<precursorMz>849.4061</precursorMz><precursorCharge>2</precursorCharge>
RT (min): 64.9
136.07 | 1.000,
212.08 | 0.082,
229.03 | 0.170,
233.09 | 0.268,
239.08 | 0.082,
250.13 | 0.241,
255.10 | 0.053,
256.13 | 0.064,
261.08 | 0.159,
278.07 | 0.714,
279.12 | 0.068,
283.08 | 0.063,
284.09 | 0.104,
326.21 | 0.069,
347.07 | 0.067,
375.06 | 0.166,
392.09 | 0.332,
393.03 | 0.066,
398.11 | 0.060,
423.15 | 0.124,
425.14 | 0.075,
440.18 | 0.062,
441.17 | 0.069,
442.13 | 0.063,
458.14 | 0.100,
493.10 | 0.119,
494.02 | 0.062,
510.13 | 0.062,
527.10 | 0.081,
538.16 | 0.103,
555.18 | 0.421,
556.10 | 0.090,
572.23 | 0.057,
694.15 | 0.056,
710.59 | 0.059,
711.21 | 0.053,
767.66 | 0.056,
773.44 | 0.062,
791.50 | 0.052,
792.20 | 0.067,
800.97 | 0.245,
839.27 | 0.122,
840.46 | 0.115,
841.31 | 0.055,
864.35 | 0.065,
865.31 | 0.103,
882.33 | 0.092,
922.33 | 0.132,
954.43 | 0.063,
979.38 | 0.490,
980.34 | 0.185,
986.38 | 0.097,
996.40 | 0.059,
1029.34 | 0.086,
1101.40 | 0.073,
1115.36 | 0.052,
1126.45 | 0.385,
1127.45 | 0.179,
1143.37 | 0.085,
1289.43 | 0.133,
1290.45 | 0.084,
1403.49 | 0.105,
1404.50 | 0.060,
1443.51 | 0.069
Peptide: YNNYFGGGNRPWRP, very high
PTMs: none; Calculated mass: 1696.7859 Da; Precursor error: +6.9 ppm; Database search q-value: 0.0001; Source protein: Uncharacterized protein ORF107 (ORF107, F1D1C9); Neutral mass: 1696.798 Da
Assignments: 250.13 = a2; 255.10 = y2-NH3; 261.08 = b2-NH3; 278.07 = b2; 375.06 = b3-NH3; 392.09 = b3; 393.03 = b3 isotope; 440.18 = y3-H2O; 441.17 = y3-NH3; 458.14 = y3; 527.10 = a4; 538.16 = b4-NH3; 555.18 = b4 or y4; 864.35 = y7-H2O; 865.31 = y7-NH3; 882.33 = y7; 922.33 = y8-NH3; 979.38 = y9-NH3; 980.34 = y9-NH3 isotope; 996.40 = y9; 1115.36 = a10; 1126.45 = b10-NH3 or y10-NH3; 1143.37 = b10 or y10

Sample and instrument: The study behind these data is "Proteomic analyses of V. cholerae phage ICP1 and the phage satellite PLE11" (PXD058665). Organisms in this study: Vibrio cholerae O1 biovar El Tor str. N16961 and Vibrio phage ICP1_2006_E. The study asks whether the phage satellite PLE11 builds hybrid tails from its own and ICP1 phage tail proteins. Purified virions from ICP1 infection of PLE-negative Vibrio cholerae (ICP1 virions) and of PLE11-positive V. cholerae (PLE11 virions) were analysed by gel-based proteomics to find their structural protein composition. Sample details: strain: ICP1_2006_Dha_E deltaCRISPR deltacas2-3; material: purified ICP1 virions; genotype: PLE-negative host; treatment: infection with ICP1_2006_Dha_E deltaCRISPR deltacas2-3 at MOI 2.5. For digestion, trypsin was used. Measured on Orbitrap Fusion Lumos (HCD). Fragments were measured at unit resolution, so match them within 0.5 m/z.